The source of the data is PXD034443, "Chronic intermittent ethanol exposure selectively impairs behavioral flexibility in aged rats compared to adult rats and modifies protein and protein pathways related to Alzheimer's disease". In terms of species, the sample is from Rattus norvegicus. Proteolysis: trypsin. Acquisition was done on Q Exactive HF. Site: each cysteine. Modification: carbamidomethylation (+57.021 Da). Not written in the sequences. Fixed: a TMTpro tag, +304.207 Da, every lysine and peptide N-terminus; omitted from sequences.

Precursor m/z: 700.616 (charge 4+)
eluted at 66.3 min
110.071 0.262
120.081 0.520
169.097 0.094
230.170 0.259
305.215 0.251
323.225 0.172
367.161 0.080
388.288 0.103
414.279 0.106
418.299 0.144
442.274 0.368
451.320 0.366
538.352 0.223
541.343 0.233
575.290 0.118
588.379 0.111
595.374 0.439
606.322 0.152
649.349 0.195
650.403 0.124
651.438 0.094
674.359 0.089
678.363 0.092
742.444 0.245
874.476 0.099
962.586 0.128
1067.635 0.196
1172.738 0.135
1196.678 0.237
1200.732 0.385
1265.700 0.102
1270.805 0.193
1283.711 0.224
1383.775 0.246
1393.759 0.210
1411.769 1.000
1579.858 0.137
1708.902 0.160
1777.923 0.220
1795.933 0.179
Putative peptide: QSDKESQPAESMMFGSK
Conf.: confident
Alternative assignments: none close
PTMs: only the fixed ones
Explained intensity: 58%
Residues the ladder does not order: Q1-K4, P8-A9
Fragment assignments:
- imm(F), 120.081
- int. PA, 169.097
- whole tag, 305.215
- y1, 451.320
- y2, 538.352
- y3, 595.374
- y4, 742.444
- b4, 1067.635
- b5, 1196.678
- b6-H2O, 1265.700
- b6, 1283.711
- a7, 1383.775
- b7-H2O, 1393.759
- b7, 1411.769
- b9, 1579.858
- b10, 1708.902
- b11-H2O, 1777.923
- b11, 1795.933